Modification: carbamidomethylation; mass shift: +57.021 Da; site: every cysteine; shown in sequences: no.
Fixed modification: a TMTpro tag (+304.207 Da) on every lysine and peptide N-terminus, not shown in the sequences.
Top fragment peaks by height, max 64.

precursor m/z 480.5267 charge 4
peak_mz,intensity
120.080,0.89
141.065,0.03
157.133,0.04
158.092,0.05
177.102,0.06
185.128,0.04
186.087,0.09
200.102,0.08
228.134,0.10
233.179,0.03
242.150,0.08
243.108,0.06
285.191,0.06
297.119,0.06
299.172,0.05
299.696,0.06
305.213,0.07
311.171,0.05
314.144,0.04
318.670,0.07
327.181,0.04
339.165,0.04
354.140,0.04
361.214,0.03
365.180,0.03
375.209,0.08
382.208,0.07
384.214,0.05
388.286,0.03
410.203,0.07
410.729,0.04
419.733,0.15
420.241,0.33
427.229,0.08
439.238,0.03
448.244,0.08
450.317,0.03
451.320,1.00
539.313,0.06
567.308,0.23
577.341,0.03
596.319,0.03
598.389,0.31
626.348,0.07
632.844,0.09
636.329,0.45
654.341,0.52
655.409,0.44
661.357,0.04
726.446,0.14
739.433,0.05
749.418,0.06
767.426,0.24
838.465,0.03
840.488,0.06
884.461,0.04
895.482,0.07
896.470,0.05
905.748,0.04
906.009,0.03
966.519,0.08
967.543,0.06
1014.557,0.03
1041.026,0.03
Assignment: DFSLAGALNAGFK - 99%
Modified residues: only the fixed ones
Precursor error: -1.7 ppm
Matched intensity: 77%
Observed mass: 1918.078 Da
Termini: one end was not made by the enzyme
Residues whose order the peaks leave open: none
Annotation:
- 120.08: immonium F
- 157.13: internal LA-CO
- 158.09: internal NA-CO
- 185.13: internal LA
- 186.09: internal NA
- 200.10: internal AGA
- 228.13: internal LN
- 242.15: internal LAG
- 243.11: internal NAG
- 299.17: internal ALN
- 299.70: y2++
- 305.21: intact tag
- 420.24: b1
- 451.32: y1
- 539.31: a2
- 567.31: b2
- 598.39: y2
- 626.35: a3
- 636.33: b3-H2O
- 654.34: b3
- 655.41: y3
- 726.45: y4
- 739.43: a4
- 749.42: b4-H2O
- 767.43: b4
- 838.47: b5
- 840.49: y5
- 895.48: b6
- 966.52: b7

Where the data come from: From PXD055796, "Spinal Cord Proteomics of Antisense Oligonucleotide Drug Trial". Origin (species): Homo sapiens. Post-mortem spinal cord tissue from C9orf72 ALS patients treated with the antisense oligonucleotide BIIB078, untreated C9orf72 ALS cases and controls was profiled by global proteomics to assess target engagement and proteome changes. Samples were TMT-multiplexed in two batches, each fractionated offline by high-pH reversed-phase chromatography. The sample: run type: fraction series; material: spinal cord tissue; extract: high-pH reversed-phase peptide fraction; fraction: 23. The digest was prepared with trypsin. Recorded with HCD fragmentation (instrument: Orbitrap Astral).